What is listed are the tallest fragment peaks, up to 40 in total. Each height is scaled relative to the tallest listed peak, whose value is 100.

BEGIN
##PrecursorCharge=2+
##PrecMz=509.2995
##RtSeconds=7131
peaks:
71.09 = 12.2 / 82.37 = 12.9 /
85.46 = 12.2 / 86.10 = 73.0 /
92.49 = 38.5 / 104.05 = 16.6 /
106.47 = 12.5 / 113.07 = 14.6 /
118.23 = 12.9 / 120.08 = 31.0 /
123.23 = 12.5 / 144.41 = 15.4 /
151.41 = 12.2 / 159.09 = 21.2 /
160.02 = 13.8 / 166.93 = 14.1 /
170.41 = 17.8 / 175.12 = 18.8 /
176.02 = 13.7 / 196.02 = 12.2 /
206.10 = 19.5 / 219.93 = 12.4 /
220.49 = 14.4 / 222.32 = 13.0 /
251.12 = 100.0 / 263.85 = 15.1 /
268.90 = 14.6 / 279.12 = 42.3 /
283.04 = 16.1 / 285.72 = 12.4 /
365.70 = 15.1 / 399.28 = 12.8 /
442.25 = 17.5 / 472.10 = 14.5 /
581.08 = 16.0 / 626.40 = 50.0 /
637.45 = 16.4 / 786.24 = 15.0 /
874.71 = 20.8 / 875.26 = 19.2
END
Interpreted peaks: 175.12 is y1 +R | 626.40 is y5 | 279.12 is b2 +MF | 251.12 is a2 | 86.10 is imm(L/I) | 104.05 is imm(M) | 120.08 is imm(F)
Putative peptide: MFLPLLQR (0.90)
Bonds covered: 3 of 7
From protein: Zgc:158868 (zgc:158868, A0A671Y4L5)
Residues: 131-138
Organism: Sparus aurata
Neutral mass: 1016.584 Da

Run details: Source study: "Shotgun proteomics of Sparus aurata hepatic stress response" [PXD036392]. Organism of origin: Sparus aurata. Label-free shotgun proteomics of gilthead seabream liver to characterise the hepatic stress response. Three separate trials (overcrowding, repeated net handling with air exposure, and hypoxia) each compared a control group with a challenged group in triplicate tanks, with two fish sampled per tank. Enzyme used for proteolysis: trypsin. Mass spectrometer used: Q Exactive.